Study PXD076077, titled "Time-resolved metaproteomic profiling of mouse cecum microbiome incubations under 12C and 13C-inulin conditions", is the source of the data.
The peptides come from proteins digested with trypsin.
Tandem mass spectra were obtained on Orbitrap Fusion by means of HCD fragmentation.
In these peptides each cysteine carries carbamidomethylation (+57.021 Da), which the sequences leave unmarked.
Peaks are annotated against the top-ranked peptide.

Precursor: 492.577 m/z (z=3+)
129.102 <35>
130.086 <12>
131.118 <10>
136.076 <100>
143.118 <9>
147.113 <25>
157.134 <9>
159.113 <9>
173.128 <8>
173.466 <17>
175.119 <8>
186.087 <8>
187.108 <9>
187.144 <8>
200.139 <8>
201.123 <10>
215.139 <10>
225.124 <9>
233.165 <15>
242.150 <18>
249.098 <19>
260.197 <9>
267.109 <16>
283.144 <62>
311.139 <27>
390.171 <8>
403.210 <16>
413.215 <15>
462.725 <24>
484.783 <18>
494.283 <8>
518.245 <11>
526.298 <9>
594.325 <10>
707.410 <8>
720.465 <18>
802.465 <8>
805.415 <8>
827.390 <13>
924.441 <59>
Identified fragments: y1-H2O 129.102, y1-NH3 130.086, Y immonium 136.076, y1 147.113, int. LQ 242.150, int. HE-H2O 249.098, int. HE 267.109, a2 283.144, b2 311.139, y3 413.215, y8++ 462.725, y9-NH3++ 518.245, y4 526.298, y7 827.390, y8 924.441
Rank 1: YFLQPGEDIHEK
Est. probability: 0.99
Theoretical neutral mass: 1474.7092 Da
Bonds covered: 6 of 11
Order taken from the database: Y1-F2, L3-Q4, G6-D8, H10-E11